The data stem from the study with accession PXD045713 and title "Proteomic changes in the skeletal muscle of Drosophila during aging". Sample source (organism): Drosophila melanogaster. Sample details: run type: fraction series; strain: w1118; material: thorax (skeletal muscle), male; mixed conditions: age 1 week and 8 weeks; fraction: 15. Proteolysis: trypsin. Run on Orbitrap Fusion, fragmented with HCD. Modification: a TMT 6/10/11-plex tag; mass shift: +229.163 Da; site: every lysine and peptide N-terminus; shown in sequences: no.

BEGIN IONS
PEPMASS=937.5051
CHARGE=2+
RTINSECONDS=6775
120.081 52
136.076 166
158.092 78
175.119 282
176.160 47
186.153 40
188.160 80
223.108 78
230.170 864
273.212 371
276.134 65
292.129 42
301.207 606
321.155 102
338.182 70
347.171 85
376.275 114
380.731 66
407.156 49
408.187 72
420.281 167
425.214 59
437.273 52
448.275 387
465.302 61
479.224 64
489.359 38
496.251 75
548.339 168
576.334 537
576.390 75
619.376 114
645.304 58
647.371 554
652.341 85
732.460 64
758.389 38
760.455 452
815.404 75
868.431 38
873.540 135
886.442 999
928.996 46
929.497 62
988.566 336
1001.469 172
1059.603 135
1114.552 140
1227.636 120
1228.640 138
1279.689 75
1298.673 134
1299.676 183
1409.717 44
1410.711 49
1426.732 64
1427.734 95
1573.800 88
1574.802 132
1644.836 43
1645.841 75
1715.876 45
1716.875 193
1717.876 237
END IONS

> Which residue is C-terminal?
Arginine, symbol R.

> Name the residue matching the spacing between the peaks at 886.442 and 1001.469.
The residue matching the gap of 115.027 is aspartate (D), residue mass 115.027.

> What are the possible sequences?
#1 AFQALIDAYGVASYR 0.99

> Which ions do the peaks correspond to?
886.442 y8 | 230.170 intact tag | 301.207 b1 | 647.371 b4 | 576.334 b3 | 760.455 b5 | 448.275 b2 | 273.212 a1 | 988.566 b7 | 175.119 y1 | 1299.676 y12 isotope | 1001.469 y9 | 548.339 a3 | 420.281 a2 | 136.076 imm(Y) | 1114.552 y10 | 1228.640 y11 isotope | 1059.603 b8 | 873.540 b6 | 1298.673 y12 | 1574.802 y14 isotope | 1227.636 y11 | 619.376 a4 | 321.155 y2-NH3 | 1427.734 y13 isotope | 1573.800 y14 | 347.171 FQA internal | 652.341 y6 | 158.092 y1-NH3 | 496.251 y4 | 815.404 y7 | 1279.689 b10 | 408.187 y3-NH3 | 338.182 y2 | 276.134 FQ internal | 479.224 y4-NH3 | 732.460 a5 | 1426.732 y13 | 929.497 prec-NH3++ isotope | 425.214 y3 | 120.081 imm(F) | 407.156 DAYG internal | 1410.711 y13-NH3 isotope | 928.996 prec-NH3++ | 1409.717 y13-NH3 | 292.129 AYG internal | 868.431 y8-H2O

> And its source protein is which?
V-type proton ATPase subunit a (Vha100-1, Q9XZ10), residues 398 to 412.